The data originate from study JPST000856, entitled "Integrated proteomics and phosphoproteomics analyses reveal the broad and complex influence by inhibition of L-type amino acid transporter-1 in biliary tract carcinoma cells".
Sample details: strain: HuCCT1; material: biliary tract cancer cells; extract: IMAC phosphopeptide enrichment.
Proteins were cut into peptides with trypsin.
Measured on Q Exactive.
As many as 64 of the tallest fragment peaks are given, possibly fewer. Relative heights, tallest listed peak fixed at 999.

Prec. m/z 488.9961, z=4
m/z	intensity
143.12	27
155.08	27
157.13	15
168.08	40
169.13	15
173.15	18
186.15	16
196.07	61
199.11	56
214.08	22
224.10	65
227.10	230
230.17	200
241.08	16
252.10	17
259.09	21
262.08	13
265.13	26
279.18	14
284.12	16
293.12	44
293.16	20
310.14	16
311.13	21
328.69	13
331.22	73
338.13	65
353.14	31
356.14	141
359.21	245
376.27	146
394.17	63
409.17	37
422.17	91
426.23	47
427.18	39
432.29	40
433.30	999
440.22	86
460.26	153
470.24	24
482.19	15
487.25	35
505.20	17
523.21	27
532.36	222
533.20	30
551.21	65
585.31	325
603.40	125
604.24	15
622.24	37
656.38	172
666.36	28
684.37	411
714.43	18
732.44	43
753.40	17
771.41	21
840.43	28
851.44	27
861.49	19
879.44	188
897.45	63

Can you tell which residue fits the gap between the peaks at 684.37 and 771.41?
The gap comes to 87.04. The residue that fits is serine (S), residue mass 87.03.

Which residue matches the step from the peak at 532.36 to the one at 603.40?
A residue mass of 71.04, that of alanine (A), matches the observed gap of 71.04.

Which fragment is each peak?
[(376.27, "y1"), (433.30, "y2"), (532.36, "y3"), (603.40, "y4"), (732.44, "y5"), (359.21, "b1"), (585.31, "b3"), (684.37, "b4"), (771.41, "b5"), (714.43, "y5-H2O"), (470.24, "b2-H2O"), (666.36, "b4-H2O"), (753.40, "b5-H2O"), (840.43, "b6-H3PO4"), (897.45, "b7-H3PO4"), (331.22, "a1"), (460.26, "a2"), (656.38, "a4"), (155.08, "int. GP"), (199.11, "int. EP-CO"), (227.10, "int. EP"), (241.08, "int. EE-H2O"), (259.09, "int. EE"), (284.12, "int. GPE"), (338.13, "int. PEE-H2O"), (356.14, "int. PEE"), (427.18, "int. PEEA"), (230.17, "whole tag")]

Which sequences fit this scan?
(tmt)-EEPVSS(ph)GPEEAVGK(tmt)
Match probability: 95%
Runners-up: nothing close